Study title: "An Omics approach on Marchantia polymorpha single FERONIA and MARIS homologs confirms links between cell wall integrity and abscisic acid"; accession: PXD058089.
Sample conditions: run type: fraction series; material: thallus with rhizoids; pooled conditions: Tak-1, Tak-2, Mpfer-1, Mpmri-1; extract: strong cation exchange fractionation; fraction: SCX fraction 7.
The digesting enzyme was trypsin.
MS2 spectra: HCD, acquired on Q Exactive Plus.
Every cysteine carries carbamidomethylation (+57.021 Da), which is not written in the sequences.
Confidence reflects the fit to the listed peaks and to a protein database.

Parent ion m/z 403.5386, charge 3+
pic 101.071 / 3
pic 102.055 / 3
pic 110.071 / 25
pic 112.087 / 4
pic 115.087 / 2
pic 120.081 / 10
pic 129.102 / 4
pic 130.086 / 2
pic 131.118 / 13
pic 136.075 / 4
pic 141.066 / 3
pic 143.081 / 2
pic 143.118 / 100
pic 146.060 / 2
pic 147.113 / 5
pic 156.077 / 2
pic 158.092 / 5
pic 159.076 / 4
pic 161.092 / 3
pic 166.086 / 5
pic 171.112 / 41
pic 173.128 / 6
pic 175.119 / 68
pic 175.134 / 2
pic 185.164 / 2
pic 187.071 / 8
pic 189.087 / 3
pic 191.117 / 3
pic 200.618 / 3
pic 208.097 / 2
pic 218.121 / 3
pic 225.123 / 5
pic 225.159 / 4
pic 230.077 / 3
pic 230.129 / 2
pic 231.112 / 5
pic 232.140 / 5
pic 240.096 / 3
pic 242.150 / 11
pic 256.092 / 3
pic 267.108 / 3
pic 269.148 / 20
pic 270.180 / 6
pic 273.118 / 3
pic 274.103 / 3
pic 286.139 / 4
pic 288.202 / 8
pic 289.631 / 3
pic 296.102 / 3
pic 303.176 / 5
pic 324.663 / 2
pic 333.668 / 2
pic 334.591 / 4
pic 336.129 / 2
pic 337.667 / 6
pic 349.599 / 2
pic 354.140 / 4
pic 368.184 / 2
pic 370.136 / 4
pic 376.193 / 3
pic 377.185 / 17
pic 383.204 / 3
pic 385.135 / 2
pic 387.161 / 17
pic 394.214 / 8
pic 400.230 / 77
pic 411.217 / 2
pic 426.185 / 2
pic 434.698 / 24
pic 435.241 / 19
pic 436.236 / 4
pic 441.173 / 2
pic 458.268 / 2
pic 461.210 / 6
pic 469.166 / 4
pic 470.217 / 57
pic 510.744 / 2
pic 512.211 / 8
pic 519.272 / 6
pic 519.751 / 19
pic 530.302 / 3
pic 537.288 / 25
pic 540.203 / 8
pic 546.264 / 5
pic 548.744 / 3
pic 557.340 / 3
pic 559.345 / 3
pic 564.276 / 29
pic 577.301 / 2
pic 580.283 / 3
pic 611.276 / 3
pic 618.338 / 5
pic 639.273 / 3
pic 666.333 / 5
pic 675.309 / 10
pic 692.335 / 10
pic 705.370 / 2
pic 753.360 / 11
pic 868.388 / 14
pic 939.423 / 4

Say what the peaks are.
175.119 [y(1)] | 232.140 [y(2)] | 303.176 [y(3)] | 400.230 [y(4)] | 200.618 [y(4)^2] | 537.288 [y(5)] | 269.148 [y(5)^2] | 666.333 [y(6)] | 333.668 [y(6)^2] | 753.360 [y(7)] | 377.185 [y(7)^2] | 868.388 [y(8)] | 434.698 [y(8)^2] | 939.423 [y(9)] | 470.217 [y(9)^2] | 519.751 [y(10)^2] | 171.112 [b(2)] | 270.180 [b(3)] | 158.092 [y(1)-17] | 383.204 [y(4)-17] | 324.663 [y(6)-18^2] | 368.184 [y(7)-18^2] | 426.185 [y(8)-17^2] | 461.210 [y(9)-18^2] | 510.744 [y(10)-18^2] | 143.118 [a(2)] | 159.076 [AD-28 internal] | 187.071 [AD internal] | 256.092 [ADS-18 internal] | 267.108 [EH internal] | 274.103 [ADS internal] | 286.139 [VAD internal] | 336.129 [SEH-18 internal] | 354.140 [SEH internal] | 469.166 [DSEH internal] | 102.055 [imm E] | 110.071 [imm H] | 112.087 [imm R-17]

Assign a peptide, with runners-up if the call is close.
GLVADSEHPAGR (confident, 99%)

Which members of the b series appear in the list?
b2 and b3.